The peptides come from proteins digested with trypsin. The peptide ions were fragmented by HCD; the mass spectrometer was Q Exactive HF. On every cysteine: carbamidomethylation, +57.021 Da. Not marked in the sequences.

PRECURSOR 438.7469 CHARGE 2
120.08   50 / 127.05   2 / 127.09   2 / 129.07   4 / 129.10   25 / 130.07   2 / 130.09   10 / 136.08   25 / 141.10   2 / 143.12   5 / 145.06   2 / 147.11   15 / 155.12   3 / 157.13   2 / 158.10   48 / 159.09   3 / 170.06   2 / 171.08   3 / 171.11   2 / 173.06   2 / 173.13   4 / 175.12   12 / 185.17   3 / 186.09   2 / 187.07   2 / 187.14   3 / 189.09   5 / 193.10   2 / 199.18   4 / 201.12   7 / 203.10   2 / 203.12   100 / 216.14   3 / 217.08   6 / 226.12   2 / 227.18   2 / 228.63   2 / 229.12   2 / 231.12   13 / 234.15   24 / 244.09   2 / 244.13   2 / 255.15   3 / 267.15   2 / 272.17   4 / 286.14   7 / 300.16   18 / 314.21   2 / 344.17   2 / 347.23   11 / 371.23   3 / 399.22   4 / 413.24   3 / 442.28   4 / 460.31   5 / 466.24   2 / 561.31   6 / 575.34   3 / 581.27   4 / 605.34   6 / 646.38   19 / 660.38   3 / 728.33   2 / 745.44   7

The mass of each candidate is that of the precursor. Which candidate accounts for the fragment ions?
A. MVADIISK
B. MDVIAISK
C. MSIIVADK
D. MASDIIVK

Chosen: A (MVADIISK). The b and y ion matches total 8 for A, 4 for B, 2 for C and 2 for D.

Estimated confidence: almost certain
Assignments: [(147.11, "y1"), (234.15, "y2"), (347.23, "y3"), (460.31, "y4"), (575.34, "y5"), (646.38, "y6"), (745.44, "y7"), (231.12, "b2"), (129.10, "y1-H2O"), (130.09, "y1-NH3"), (216.14, "y2-H2O"), (203.12, "a2"), (286.14, "int(VAD)"), (300.16, "int(ADI)"), (314.21, "int(IIS)"), (399.22, "int(VADI)"), (413.24, "int(ADII)")]